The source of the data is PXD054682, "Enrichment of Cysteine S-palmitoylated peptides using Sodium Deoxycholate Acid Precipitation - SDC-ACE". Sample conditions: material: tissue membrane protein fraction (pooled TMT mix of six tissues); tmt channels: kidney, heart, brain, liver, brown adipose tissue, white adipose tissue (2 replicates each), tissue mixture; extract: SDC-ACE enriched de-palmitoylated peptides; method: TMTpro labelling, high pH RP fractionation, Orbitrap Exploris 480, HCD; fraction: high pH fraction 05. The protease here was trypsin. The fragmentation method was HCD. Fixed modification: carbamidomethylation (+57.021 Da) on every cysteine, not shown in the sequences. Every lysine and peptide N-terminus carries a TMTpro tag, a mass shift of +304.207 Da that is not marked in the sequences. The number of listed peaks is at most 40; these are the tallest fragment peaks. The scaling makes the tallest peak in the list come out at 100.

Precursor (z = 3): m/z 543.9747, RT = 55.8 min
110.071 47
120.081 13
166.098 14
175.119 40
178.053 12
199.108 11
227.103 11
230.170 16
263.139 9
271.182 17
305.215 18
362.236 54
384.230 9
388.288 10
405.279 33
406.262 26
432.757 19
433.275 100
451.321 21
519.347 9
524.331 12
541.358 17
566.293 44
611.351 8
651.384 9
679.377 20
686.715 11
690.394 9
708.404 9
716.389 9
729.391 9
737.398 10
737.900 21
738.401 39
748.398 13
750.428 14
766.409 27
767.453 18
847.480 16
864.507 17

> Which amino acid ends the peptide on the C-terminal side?
R = arginine.

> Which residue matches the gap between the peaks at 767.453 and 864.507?
The distance between the peaks is 97.054, which fits the residue mass of proline (P), 97.053.

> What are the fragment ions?
175.119 y1+ +R
541.358 y4+ +PLR
271.182 y4++
767.453 y6+ +PE
384.230 y6++
864.507 y7+ +P
432.757 y7++
406.262 b1+ +T
566.293 b2+ +C
679.377 b3+ +L
766.409 b4+ +S
524.331 y4-NH3+
750.428 y6-NH3+
847.480 y7-NH3+
748.398 b4-H2O+
651.384 a3+
690.394 internal-PPEPLR
305.215 whole tag

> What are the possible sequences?
TCLSPPEPLRR
Estimated confidence: 99%

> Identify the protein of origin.
Isoform 2 of Butyrophilin-like protein 10 (Btnl10, Q9JK39-2, Mus musculus), residues 409 to 419.

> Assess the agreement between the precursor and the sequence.
Referenced to the computed m/z of 543.9737, the error is +1.8 ppm.

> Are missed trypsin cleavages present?
Yes, 1: after R10.